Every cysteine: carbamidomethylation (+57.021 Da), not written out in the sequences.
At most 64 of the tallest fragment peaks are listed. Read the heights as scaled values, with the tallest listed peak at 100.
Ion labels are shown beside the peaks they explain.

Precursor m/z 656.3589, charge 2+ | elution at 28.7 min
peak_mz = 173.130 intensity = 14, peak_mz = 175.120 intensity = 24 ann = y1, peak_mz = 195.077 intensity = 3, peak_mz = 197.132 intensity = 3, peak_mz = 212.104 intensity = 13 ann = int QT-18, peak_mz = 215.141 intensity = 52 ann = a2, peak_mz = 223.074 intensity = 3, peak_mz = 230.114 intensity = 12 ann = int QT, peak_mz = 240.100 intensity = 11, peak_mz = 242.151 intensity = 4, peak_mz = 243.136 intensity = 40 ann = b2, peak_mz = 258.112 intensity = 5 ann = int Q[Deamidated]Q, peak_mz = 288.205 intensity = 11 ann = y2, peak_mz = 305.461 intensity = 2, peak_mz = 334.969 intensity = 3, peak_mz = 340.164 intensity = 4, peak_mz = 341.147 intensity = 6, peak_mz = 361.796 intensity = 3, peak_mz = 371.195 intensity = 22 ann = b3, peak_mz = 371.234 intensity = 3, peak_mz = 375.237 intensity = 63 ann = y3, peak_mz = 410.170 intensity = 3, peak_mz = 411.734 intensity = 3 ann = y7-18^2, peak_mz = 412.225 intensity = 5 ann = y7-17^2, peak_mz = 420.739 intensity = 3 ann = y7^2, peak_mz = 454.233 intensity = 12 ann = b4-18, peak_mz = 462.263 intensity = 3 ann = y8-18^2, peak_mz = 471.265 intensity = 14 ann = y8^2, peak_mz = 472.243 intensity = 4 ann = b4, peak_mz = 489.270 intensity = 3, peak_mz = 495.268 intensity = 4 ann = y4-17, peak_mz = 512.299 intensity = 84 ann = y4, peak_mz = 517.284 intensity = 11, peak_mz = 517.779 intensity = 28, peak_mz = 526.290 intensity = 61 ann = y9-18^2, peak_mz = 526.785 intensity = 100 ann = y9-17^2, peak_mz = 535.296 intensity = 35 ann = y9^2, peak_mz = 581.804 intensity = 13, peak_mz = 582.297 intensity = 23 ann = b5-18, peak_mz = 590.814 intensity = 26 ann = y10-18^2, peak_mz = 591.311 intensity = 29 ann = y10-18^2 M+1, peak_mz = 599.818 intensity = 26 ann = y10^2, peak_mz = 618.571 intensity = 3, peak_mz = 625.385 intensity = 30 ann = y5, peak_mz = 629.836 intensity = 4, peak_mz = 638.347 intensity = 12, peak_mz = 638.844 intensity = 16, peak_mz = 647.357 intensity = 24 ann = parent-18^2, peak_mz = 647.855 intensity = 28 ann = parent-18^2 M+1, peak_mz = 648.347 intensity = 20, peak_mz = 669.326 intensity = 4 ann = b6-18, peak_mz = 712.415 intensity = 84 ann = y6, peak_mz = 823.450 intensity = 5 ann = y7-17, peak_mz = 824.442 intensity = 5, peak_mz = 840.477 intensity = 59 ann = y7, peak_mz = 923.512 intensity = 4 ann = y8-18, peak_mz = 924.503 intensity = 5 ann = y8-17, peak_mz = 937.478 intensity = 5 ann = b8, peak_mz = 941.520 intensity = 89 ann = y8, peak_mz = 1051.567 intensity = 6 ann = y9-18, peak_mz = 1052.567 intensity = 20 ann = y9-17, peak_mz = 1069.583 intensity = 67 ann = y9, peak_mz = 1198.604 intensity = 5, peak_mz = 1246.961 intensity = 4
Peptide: LQ[Deamidated]QTQSLHSLR, secure
Modifications: deamidation on Q2
Chemical formula: C55H94N18O19
Monoisotopic mass: 1310.6943 Da
Source protein: DNA fragmentation factor subunit alpha (DFFA, O00273)
Taxon: Homo sapiens
Residues the ladder does not order: none

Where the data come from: The biological material was derived from Homo sapiens. The digest was prepared with trypsin. Fragmentation was carried out by HCD.